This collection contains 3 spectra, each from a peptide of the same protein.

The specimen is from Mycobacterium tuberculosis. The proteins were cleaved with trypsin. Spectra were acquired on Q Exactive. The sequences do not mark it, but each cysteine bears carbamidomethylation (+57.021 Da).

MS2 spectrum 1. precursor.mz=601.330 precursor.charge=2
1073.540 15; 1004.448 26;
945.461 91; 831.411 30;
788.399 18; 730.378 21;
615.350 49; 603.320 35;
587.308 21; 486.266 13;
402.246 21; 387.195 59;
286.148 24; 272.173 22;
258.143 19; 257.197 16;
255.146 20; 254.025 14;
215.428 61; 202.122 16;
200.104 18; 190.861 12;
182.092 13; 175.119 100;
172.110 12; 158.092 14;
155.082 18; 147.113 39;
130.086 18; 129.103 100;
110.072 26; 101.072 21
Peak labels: y1-NH3 at 158.092, y1 at 175.119, y2-NH3 at 255.146, b2 at 257.197, y2 at 272.173, b5 at 587.308, y5 at 615.350, y6 at 730.378, y7 at 831.411, y8 at 945.461, y9 at 1073.540
Top candidate: KKNTDTELPR - 0.99

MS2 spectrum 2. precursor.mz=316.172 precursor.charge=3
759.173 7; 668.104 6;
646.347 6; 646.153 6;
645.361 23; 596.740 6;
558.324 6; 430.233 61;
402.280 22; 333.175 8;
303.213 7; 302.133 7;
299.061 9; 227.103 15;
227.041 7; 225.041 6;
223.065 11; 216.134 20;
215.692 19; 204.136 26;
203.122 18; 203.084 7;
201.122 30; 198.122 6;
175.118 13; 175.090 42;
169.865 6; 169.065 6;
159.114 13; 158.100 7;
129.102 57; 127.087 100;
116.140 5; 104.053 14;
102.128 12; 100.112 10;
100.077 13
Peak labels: immonium M at 104.053, y1-H2O at 129.102, a2 at 175.090, b2 at 203.084, y2 at 204.136, y3 at 333.175, y4 at 430.233, y5 at 558.324, y6 at 645.361
Top candidate: AMVSKPEGK - 0.99

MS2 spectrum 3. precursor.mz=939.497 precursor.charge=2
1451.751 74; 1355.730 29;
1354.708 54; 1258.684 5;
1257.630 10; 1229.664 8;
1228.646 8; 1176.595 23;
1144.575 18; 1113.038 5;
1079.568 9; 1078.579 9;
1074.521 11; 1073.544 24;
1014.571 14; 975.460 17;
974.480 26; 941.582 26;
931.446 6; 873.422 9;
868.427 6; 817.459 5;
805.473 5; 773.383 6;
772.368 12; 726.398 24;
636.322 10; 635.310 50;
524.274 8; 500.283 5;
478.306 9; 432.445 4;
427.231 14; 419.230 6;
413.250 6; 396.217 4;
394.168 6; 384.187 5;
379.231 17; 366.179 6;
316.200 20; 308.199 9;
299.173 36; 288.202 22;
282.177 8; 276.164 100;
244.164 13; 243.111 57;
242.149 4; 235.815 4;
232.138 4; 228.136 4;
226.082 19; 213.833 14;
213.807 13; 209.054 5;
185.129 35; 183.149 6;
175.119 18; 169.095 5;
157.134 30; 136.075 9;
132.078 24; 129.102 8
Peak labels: a2 at 157.134, y1 at 175.119, b2 at 185.129, int(IN) at 228.136, int(NQ) at 243.111, y2 at 276.164, b3 at 299.173, int(PPL) at 308.199, int(PPLA) at 379.231, b4 at 427.231, int(PPLAV) at 478.306, b5 at 524.274, y5 at 635.310, y13^2+ at 726.398, y6 at 772.368, y7 at 873.422, y8 at 974.480, y9 at 1073.544, y10 at 1144.575, y12 at 1354.708, y13 at 1451.751
Top candidate: AINQPPLAVTTHPFDTR - 0.99

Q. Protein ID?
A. Cytochrome c oxidase subunit 2 (ctaC, P9WP69).

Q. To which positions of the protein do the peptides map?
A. KKNTDTELPR (99-108), AMVSKPEGK (188-196), AINQPPLAVTTHPFDTR (337-353).

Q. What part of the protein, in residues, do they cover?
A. 36/363 residues (10%).